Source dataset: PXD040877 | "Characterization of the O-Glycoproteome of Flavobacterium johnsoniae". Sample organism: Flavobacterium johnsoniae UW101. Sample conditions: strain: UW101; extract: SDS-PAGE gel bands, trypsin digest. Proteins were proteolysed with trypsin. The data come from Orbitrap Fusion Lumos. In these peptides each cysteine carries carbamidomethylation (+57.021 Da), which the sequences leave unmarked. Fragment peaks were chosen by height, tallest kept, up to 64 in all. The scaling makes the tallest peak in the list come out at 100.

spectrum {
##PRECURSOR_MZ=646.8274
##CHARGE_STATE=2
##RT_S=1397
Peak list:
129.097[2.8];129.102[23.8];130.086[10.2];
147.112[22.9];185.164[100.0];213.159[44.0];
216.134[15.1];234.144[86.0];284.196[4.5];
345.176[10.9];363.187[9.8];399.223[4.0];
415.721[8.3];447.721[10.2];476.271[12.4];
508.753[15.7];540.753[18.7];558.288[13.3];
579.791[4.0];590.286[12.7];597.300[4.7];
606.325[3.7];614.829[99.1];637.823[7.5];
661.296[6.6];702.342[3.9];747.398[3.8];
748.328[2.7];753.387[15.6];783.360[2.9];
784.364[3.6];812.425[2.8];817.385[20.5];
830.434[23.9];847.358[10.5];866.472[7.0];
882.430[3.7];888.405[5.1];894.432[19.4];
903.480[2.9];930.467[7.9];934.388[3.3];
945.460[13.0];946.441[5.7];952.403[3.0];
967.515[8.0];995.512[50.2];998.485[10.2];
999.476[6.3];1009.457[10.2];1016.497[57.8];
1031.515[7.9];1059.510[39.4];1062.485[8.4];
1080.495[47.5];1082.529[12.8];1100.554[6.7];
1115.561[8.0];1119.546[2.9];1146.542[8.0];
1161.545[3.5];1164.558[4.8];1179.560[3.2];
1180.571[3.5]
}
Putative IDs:
1. LVADM(+15.99)RDIESK (prob. 99%)
Formula: C53H93N15O20S | Intensity explained: 88% | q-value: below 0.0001 | From protein: Electron transport protein SCO1/SenC (Fjoh_2416, A5FH72) | Location: 80-90 | Observed mass: 1291.640 Da
Assignments: 129.102 y1-H2O, 130.086 y1-NH3, 147.112 y1, 185.164 a2, 213.159 b2, 216.134 y2-H2O, 234.144 y2, 284.196 b3, 345.176 y3-H2O, 363.187 y3, 399.223 b4, 415.721 y7-CH4SO++, 447.721 y7++, 476.271 y4, 508.753 y9-CH4SO++, 540.753 y9++, 558.288 y10-CH4SO++, 590.286 y10++, 614.829 p-CH4SO++, 637.823 p-H2O++, 747.398 y6, 753.387 b7-CH4SO, 817.385 b7, 830.434 y7-CH4SO, 866.472 b8-CH4SO, 894.432 y7, 930.467 b8, 945.460 y8-CH4SO, 995.512 b9-CH4SO, 1009.457 y8, 1016.497 y9-CH4SO, 1031.515 a9, 1059.510 b9, 1062.485 y9-H2O, 1080.495 y9, 1115.561 y10-CH4SO, 1146.542 b10, 1161.545 y10-H2O, 1179.560 y10, 1180.571 y10 13C